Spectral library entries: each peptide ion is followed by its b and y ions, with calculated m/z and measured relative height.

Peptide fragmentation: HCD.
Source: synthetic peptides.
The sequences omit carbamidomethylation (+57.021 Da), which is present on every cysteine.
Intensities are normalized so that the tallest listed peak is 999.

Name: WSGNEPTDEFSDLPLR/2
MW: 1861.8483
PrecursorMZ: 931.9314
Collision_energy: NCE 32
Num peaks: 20
175.119 100 y1
274.119 100 b2
288.203 20 y2
331.140 20 b3
385.256 430 y3
445.183 60 b4
498.340 549 y4
574.226 140 b5
613.367 70 y5
645.322 170 y11(2+)
700.399 180 y6
847.467 220 y7
976.510 200 y8
1091.537 130 y9
1192.584 110 y10
1289.637 999 y11
1418.680 70 y12
1532.723 20 y13
1589.744 70 y14
1676.776 40 y15

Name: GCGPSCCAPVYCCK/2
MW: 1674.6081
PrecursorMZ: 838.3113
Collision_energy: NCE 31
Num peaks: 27
147.113 40 y1
218.059 80 b2
275.081 60 b3
307.143 280 y2
372.134 20 b4
459.166 30 b5
467.174 490 y3
609.232 60 y9(2+)
619.196 30 b6
630.237 559 y4
652.748 20 y10(2+)
701.275 300 y11(2+)
729.306 70 y5
729.785 260 y12(2+)
779.227 20 b7
809.801 30 y13(2+)
826.359 999 y6
850.264 60 b8
897.396 350 y7
1046.385 40 b10
1057.426 310 y8
1209.449 20 b11
1217.457 200 y9
1304.489 180 y10
1369.479 10 b12
1401.542 100 y11
1458.563 130 y12

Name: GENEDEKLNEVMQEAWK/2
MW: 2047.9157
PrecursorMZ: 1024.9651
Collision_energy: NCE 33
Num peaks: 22
147.113 450 y1
187.071 90 b2
301.114 110 b3
333.192 999 y2
404.229 559 y3
533.272 410 y4
545.184 150 b5
579.749 100 b10(2+)
661.330 300 y5
674.226 160 b6
688.356 110 y11(2+)
752.877 90 y12(2+)
792.371 549 y6
823.354 110 b14(2+)
891.439 340 y7
915.405 360 b8
931.933 150 y15(2+)
1020.482 300 y8
1134.525 709 y9
1158.491 100 b10
1247.609 579 y10
1257.559 130 b11

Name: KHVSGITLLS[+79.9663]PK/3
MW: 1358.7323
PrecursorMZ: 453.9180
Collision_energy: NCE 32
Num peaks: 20
147.113 280 y1
244.166 999 y2
255.145 80 b5(2+)
262.628 50 y4(2+)
266.161 180 b2
311.687 80 b6(2+)
319.170 100 y5(2+)
362.211 90 b7(2+)
365.230 170 b3
369.694 50 y6(2+)
411.164 270 y3
452.262 40 b4
509.283 709 b5
524.248 559 y4
622.367 739 b6
637.332 589 y5
723.415 380 b7
738.380 669 y6
836.499 60 b8
851.464 50 y7

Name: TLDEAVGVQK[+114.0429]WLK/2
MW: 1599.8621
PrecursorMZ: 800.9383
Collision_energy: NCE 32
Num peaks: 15
147.113 140 y1
215.139 240 b2
260.197 70 y2
330.166 200 b3
446.276 90 y3
459.209 90 b4
530.246 90 b5
629.314 70 b6
688.414 120 y4
816.473 170 y5
972.562 999 y7
1071.631 400 y8
1142.668 250 y9
1271.711 110 y10
1386.738 250 y11

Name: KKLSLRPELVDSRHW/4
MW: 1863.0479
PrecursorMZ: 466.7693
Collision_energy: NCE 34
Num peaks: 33
129.102 629 b2(2+)
205.097 230 y1
257.197 40 b2
293.148 999 y4(2+)
342.156 100 y2
350.662 30 y5(2+)
363.753 20 b6(2+)
370.281 20 b3
400.196 40 y6(2+)
456.738 20 y7(2+)
476.801 100 b8(2+)
498.257 20 y3
498.932 50 y12(3+)
508.307 60 b13(3+)
533.343 140 b9(2+)
536.627 160 y13(3+)
553.993 60 b14(3+)
569.786 40 y9(2+)
579.325 190 y14(3+)
582.877 30 b10(2+)
585.289 270 y4
640.390 180 b11(2+)
647.836 20 y10(2+)
700.316 330 y5
704.378 100 y11(2+)
726.498 20 b6
747.894 649 y12(2+)
761.957 50 b13(2+)
799.385 80 y6
804.436 380 y13(2+)
912.469 30 y7
952.594 20 b8
1138.564 30 y9

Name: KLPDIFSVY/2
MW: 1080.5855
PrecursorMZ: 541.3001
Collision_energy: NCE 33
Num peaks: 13
182.081 999 y1
242.186 50 b2
281.150 150 y2
357.713 20 b6(2+)
368.182 20 y3
401.229 40 b7(2+)
454.266 80 b4
515.250 20 y4
567.350 260 b5
714.419 130 b6
801.451 300 b7
840.414 10 y7
900.519 250 b8